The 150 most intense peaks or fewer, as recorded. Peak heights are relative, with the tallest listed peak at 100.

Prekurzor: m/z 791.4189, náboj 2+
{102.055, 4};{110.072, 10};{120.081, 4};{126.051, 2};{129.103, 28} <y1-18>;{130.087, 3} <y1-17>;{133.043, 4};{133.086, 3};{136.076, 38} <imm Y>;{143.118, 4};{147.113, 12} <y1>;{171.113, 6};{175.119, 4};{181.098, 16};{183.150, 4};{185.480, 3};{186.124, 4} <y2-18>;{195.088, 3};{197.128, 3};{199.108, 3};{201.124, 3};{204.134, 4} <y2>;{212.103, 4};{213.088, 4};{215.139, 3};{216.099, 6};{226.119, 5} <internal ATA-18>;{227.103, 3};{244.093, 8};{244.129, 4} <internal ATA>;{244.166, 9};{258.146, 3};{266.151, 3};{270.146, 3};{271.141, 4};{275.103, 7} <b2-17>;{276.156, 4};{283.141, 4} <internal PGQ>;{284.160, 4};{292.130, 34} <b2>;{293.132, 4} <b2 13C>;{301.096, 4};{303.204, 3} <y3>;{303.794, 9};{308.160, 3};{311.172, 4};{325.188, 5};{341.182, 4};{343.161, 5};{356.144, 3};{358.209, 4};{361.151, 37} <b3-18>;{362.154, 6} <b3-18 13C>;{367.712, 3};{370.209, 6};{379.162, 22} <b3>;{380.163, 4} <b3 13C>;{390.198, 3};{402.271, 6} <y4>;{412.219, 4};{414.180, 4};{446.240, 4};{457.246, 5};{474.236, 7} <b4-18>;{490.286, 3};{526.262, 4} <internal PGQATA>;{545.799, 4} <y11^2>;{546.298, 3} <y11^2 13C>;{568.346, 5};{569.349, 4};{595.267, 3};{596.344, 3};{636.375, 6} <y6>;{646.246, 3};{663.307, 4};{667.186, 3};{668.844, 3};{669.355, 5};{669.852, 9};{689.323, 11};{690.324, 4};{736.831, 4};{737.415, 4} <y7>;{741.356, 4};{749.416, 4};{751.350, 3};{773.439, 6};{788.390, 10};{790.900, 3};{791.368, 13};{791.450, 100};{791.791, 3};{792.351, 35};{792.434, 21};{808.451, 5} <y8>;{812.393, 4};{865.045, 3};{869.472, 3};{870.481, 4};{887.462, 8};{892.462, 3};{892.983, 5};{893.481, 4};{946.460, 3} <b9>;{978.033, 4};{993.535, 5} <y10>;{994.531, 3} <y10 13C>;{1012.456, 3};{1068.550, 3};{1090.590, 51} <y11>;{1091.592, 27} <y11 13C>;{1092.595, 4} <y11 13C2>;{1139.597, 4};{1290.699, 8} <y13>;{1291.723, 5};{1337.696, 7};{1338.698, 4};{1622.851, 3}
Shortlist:
- YQSLPGQATAYVVGK | 99%
Modifications: none
Elemental formula: C72H112N18O22
Theoretical neutral mass: 1580.8199 Da
Mass error: +2.1 ppm
Matched intensity: 40%
Bonds covered: 11 of 14
From protein: Uncharacterized protein LOC116297157 (LOC116297157, A0A6P8HXU3)
Residues: 668-682

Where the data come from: The sample comes from Actinia fragacea. Conditions of this sample: extract: SDT buffer protein extract, trypsin digest. Protease: trypsin. Fragmentation by HCD; spectra measured on Q Exactive HF.